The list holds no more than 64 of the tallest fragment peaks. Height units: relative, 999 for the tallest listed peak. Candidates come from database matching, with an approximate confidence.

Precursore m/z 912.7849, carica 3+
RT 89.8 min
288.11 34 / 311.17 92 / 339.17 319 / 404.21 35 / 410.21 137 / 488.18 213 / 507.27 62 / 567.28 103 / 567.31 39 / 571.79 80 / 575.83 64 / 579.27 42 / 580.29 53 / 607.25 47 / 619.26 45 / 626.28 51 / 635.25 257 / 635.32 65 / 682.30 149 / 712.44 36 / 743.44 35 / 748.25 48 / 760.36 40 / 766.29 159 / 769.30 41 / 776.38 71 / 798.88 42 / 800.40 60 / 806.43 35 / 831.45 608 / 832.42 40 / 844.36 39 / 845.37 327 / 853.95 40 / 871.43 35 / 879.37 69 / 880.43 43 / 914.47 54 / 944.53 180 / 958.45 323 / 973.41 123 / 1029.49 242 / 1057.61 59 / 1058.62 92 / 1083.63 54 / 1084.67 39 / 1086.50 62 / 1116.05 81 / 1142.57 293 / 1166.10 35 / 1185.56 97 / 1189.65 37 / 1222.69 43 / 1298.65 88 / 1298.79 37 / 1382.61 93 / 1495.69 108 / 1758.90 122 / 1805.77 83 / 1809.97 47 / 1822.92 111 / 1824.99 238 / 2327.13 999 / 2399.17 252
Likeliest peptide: [Gln->pyro-Glu]-QQVAPTDDETGKELVLALYDYQEK - firm, 99%
Calculated mass: 2735.3178 Da; Backbone bonds with an ion: 12 of 23; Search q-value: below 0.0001; Residues the ladder does not order: Q1-V3, P5-G11, K12-E13, Q22-K24
Assigned peaks:
y20 2327.13
y6 845.37
y7 958.45
b3 339.17
y9 1142.57
y8 1029.49
y5 682.30
b4 410.21
b14 1495.69
y4 567.28
b13 1382.61
a3 311.17
y9^2+ 571.79
y3 404.21
y13^2+ 806.43

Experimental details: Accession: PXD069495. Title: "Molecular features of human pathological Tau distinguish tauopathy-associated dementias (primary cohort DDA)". The material is from Homo sapiens. Sample conditions: material: cerebral cortex; clinical group: chronic traumatic encephalopathy; extract: sarkosyl-insoluble fraction. enzyme=trypsin. Spectra were acquired on timsTOF Pro.